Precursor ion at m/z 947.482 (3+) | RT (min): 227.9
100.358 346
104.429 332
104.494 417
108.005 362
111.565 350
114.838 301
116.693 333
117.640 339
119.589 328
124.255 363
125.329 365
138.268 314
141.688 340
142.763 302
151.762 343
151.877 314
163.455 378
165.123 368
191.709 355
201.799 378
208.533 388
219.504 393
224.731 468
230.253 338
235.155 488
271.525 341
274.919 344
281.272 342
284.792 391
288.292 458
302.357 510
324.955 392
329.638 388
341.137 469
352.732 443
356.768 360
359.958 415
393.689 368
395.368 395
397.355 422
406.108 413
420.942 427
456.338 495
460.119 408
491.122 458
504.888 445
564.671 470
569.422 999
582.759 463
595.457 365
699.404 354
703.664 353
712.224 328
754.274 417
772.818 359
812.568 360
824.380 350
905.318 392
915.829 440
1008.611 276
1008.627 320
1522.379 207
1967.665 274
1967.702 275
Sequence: [TMT6plex]-LIIPNLDITDAGDYIC[Carbamidomethyl]SGIYNDR 60% / another sequence or form 40%
Measured neutral mass: 2839.424 Da
Matched peaks:
b2	456.34
b3	569.42
y7	824.38
b7	1008.63

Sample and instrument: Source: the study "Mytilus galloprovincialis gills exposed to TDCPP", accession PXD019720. The biological source of the sample is Mytilus galloprovincialis. Sample details: run type: fraction series; material: gills; mixed conditions: control, solvent control (acetone) and TDCPP 10 µg/L at 7 and 28 days; extract: high pH reversed-phase peptide fraction; fraction: fraction 6. The proteins had been digested by trypsin. Acquisition was done on LTQ Orbitrap Elite.